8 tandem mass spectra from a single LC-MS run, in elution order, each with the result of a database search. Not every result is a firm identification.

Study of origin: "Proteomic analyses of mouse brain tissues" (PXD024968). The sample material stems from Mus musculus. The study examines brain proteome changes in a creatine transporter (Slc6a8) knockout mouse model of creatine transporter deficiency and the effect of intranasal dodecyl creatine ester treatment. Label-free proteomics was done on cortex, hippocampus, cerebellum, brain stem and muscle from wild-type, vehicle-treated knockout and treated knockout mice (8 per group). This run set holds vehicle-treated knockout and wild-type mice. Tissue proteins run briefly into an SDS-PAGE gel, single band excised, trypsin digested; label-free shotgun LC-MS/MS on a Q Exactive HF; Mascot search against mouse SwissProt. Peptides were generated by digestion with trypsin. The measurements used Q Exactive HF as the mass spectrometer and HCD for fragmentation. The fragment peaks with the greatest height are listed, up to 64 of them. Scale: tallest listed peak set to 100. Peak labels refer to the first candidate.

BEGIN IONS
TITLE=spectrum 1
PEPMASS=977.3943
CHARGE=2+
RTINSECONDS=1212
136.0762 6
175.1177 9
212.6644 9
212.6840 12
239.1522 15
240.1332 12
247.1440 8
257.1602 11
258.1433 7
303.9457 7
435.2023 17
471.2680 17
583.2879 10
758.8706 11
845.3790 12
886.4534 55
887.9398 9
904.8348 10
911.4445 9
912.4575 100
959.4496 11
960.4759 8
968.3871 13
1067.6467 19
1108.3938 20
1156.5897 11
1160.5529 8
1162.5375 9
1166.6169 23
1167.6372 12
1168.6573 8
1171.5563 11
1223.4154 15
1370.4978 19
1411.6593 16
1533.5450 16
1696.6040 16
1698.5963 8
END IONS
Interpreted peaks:
  435.2023 y(3) +C[+57.0215]QK
  1108.3938 y(8)
  1223.4154 y(9) +D
  1370.4978 y(10) +F
  1533.5450 y(11) +Y
  1696.6040 y(12) +Y
  257.1602 b(2) +KQ
  583.2879 b(4) +YY
  845.3790 b(6) +FD
  258.1433 y(2)-NH3
  239.1522 b(2)-H2O
  240.1332 b(2)-NH3
  968.3871 p-NH3(2+)
  136.0762 immonium Y
Peptide matches:
  KQYYFDC[+57.0215]SC[+57.0215]EHC[+57.0215]QK at M+1 (confidence 0.90)
Modified residues: carbamidomethylation on C7, carbamidomethylation on C9 and carbamidomethylation on C12
Residues the ladder does not order: K1-Q2, C7-H11, C12-K14

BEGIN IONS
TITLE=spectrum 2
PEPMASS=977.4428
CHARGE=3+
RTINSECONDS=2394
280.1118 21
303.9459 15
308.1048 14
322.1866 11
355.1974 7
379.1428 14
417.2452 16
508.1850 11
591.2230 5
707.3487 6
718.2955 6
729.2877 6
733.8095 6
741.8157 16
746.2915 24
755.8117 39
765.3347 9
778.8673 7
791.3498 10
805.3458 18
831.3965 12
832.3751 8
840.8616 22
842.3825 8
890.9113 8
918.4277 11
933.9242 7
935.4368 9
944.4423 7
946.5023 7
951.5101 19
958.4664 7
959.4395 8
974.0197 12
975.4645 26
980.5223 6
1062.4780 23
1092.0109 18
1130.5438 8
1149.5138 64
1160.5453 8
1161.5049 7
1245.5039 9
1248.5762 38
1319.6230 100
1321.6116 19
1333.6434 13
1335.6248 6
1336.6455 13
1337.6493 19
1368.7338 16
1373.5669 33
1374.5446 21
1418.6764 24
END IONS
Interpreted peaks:
  417.2452 y(3) +LER
  831.3965 y(7)
  918.4277 y(8) +S
  1062.4780 y(10) +SG
  1149.5138 y(11) +S
  1248.5762 y(12) +V
  1319.6230 y(13) +A
  1418.6764 y(14) +V
  1092.0109 y(20)(2+)
  1160.5453 y(21)(2+) +H
  308.1048 b(2) +C[+57.0215]F
  379.1428 b(3) +A
  508.1850 b(4) +E
  746.2915 b(6) +TH
  1245.5039 b(10)
  1373.5669 b(11) +Q
  755.8117 b(12)(2+) +H
  805.3458 b(13)(2+) +V
  840.8616 b(14)(2+) +A
  933.9242 b(16)(2+) +VS
  591.2230 b(5)-H2O
  280.1118 a(2)
  718.2955 a(6)
  765.3347 int PEC[+57.0215]LQH
Peptide matches:
  C[+57.0215]FAETHPEC[+57.0215]LQHVAVSSGSGQNDLER at M+2 (confidence 0.99)
Modified residues: carbamidomethylation on C1 and carbamidomethylation on C9
Residues the ladder does not order: C1-F2, P7-L10, S17-G18, G20-D23, L24-R26

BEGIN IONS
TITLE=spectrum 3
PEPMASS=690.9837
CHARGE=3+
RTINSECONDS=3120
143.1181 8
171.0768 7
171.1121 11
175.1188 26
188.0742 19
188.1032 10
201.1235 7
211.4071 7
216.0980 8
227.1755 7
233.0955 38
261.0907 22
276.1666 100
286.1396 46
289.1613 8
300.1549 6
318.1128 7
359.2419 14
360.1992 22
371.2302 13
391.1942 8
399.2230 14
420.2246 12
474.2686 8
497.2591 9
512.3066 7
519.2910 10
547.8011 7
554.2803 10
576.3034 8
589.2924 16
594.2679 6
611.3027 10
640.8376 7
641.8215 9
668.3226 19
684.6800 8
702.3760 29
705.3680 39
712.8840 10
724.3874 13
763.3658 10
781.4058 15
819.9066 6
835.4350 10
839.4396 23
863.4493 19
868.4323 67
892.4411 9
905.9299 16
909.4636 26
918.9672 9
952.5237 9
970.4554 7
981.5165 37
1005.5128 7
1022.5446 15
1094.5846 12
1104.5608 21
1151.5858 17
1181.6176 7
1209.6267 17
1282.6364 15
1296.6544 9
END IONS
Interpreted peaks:
  175.1188 y(1) +R
  289.1613 y(2) +N
  360.1992 y(3) +A
  554.2803 y(4) +H[+57.0215]
  668.3226 y(5) +N
  781.4058 y(6) +L
  909.4636 y(7) +Q
  1022.5446 y(8) +I
  1151.5858 y(9) +E
  576.3034 y(9)(2+)
  1282.6364 y(10) +M
  641.8215 y(10)(2+)
  763.3658 y(12)(2+) +NE
  819.9066 y(13)(2+) +L
  905.9299 y(15)(2+) +GD
  970.4554 y(16)(2+) +E
  261.0907 b(2) +ME
  318.1128 b(3) +G
  892.4411 y(7)-NH3
  1005.5128 y(8)-NH3
  233.0955 a(2)
  286.1396 int GDL
Peptide matches:
  MEGDLNEMEIQLNH[+57.0215]ANR (confidence 0.70)

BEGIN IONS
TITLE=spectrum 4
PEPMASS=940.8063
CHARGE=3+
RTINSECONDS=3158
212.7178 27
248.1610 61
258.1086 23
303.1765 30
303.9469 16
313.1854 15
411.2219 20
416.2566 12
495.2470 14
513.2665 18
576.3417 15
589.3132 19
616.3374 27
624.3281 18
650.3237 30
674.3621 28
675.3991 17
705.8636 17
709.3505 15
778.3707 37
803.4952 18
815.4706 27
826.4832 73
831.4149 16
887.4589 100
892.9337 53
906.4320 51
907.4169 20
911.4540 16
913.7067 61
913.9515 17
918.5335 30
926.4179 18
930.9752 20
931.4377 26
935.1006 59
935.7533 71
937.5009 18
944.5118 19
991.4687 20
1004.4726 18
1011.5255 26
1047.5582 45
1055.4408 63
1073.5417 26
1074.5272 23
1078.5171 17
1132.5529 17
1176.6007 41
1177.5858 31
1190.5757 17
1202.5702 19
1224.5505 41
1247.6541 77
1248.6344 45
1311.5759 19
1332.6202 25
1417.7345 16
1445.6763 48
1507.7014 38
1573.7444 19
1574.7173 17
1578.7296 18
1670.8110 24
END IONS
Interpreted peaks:
  248.1610 y(2) +TK
  576.3417 y(5) +NTL
  675.3991 y(6) +V
  803.4952 y(7) +K
  918.5335 y(8) +D
  1047.5582 y(9) +E
  1176.6007 y(10) +E
  1247.6541 y(11) +A
  624.3281 y(11)(2+)
  313.1854 b(3) +ALQ
  513.2665 b(5) +EA
  650.3237 b(6) +H
  778.3707 b(7) +Q
  906.4320 b(8) +Q
  495.2470 b(9)(2+) +T[-18.0106]
  1332.6202 b(12) +LDD
  1445.6763 b(13) +L
  1573.7444 b(14) +Q
Peptide matches:
  ALQEAHQQT[-18.0106]LDDLQAEEDKVNTLTK (confidence 0.45)
  ALQEAHQQTLD[-18.0106]DLQAEEDKVNTLTK (confidence 0.20)
  ALQEAHQQTLDD[-18.0106]LQAEEDKVNTLTK (confidence 0.20)

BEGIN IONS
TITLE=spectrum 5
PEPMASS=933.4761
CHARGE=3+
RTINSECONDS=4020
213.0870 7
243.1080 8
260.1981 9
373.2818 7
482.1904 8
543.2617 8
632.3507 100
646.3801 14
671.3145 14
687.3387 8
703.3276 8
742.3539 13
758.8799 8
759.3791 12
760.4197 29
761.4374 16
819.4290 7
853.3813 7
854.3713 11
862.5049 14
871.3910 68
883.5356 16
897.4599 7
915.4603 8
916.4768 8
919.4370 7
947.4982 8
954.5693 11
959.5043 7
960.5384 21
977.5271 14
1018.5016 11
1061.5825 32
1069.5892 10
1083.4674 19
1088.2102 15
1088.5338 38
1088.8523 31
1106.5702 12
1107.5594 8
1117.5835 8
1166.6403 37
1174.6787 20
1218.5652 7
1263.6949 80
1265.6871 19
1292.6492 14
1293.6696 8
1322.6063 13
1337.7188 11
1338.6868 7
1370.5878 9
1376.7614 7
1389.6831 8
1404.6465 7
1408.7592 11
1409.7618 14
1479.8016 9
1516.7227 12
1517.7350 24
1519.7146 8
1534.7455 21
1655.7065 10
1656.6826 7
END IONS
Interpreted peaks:
  883.5356 y(8)
  954.5693 y(9) +A
  1069.5892 y(10) +D
  1166.6403 y(11) +P
  1263.6949 y(12) +P
  632.3507 y(12)(2+)
  1376.7614 y(13) +L
  243.1080 b(2) +QN
  1534.7455 b(12)
  1404.6465 b(11)-NH3
  1516.7227 b(12)-H2O
  1517.7350 b(12)-NH3
  758.8799 b(12)-H2O(2+)
  759.3791 b(12)-NH3(2+)
Peptide matches:
  QNWEDTKDKYLLPPDAPELVQAVK at M+1 (confidence 0.85)
Modified residues: none
Residues the ladder does not order: Q1-N2, W3-L11, P17-K24

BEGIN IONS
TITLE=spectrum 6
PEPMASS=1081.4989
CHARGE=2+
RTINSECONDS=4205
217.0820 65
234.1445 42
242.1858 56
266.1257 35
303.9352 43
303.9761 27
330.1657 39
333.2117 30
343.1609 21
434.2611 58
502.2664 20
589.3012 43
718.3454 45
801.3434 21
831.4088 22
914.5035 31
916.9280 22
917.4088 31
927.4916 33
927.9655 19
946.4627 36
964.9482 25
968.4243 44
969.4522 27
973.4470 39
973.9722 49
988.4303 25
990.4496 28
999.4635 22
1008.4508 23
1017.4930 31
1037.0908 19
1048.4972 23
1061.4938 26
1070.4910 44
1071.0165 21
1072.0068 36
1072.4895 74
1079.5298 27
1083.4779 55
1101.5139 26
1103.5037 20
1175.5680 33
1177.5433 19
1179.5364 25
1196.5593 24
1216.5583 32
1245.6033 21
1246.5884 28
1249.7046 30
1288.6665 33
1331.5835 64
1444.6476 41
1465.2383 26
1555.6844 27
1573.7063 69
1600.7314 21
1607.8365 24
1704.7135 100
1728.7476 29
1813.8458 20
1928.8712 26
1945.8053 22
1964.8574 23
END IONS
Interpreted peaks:
  234.1445 y(2) +SK
  333.2117 y(3) +V
  434.2611 y(4) +T
  917.4088 y(8)
  988.4303 y(9) +A
  1101.5139 y(10) +L
  1216.5583 y(11) +D
  1331.5835 y(12) +D
  1444.6476 y(13) +I
  1573.7063 y(14) +E
  1704.7135 y(15) +M
  916.9280 y(16)(2+) +K
  973.4470 y(17)(2+) +L
  217.0820 b(2) +SE
  330.1657 b(3) +L
  589.3012 b(5) +KM
  718.3454 b(6) +E
  946.4627 b(8) +ID
  1061.4938 b(9) +D
  1245.6033 b(11) +LA
  1728.7476 b(15)
  1928.8712 b(17) +TV
  964.9482 b(17)(2+)
  1008.4508 b(18)(2+) +S
  1555.6844 y(14)-H2O
  999.4635 b(18)-H2O(2+)
  1072.4895 p-H2O(2+)
  242.1858 int LK
  502.2664 int ELKM
Peptide matches:
  SELKMEIDDLASNMETVSK + a sodium ion in place of a proton (+21.982 Da) (site open) (confidence 0.90)

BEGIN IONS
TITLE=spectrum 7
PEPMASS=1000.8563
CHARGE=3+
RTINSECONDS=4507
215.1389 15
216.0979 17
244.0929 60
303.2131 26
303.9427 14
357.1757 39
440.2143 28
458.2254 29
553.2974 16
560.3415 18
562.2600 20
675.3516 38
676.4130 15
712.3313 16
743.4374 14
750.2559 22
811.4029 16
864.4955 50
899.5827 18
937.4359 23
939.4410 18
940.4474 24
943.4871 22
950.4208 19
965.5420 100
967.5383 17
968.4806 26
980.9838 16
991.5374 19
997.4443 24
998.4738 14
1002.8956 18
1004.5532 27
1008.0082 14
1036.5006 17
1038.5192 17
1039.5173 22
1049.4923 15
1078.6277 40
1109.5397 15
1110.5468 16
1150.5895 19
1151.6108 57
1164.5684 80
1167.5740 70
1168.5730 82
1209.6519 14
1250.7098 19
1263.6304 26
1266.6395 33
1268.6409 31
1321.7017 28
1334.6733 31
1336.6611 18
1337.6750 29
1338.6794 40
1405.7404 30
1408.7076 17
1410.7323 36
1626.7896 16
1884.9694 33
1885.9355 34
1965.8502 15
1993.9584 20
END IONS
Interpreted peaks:
  303.2131 y(2) +KR
  864.4955 y(7)
  965.5420 y(8) +T
  1078.6277 y(9) +I
  1209.6519 y(10) +M
  1410.7323 y(13) +GGS
  1884.9694 y(17)
  1150.5895 y(20)(2+) +WTK
  1321.7017 y(23)(2+) +TLQ
  244.0929 b(2) +NE
  357.1757 b(3) +I
  458.2254 b(4) +T
  440.2143 b(4)-H2O
  553.2974 b(5)-H2O
  968.4806 b(8)-H2O
  216.0979 a(2)
Peptide matches:
  NEITLQWTKPVYDGGSMITGYIVEKR at M+2 (confidence 0.90)
Modified residues: none
Residues the ladder does not order: N1-E2, L5-Q6, W7-K9, P10-D13, G14-S16, G20-E24, K25-R26

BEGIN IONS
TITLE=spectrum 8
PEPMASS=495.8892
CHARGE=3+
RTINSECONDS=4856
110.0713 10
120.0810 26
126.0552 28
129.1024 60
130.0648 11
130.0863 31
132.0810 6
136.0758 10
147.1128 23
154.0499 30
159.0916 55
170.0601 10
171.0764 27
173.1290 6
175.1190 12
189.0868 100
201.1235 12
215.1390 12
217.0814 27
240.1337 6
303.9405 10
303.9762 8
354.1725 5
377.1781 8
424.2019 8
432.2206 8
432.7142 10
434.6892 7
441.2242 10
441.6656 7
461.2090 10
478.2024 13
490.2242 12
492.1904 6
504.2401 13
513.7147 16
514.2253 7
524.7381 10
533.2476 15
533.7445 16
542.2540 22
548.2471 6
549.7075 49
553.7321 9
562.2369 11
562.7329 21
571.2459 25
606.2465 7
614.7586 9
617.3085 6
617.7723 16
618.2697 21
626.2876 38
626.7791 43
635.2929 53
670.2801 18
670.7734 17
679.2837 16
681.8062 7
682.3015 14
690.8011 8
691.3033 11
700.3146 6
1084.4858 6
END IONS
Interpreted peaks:
  147.1128 y(1) +K
  441.2242 y(7)(2+)
  542.2540 y(9)(2+) +SD
  635.2929 y(10)(2+) +W
  217.0814 b(2) +SE
  129.1024 y(1)-H2O
  130.0863 y(1)-NH3
  432.2206 y(7)-H2O(2+)
  432.7142 y(7)-NH3(2+)
  490.2242 y(8)-NH3(2+)
  533.2476 y(9)-H2O(2+)
  533.7445 y(9)-NH3(2+)
  626.2876 y(10)-H2O(2+)
  626.7791 y(10)-NH3(2+)
  691.3033 y(11)-NH3(2+)
  189.0868 a(2)
  159.0916 immonium W
Peptide matches:
  SEWSDLLNDLQK + a calcium ion in place of two protons (+37.947 Da) (site open) (confidence 0.25)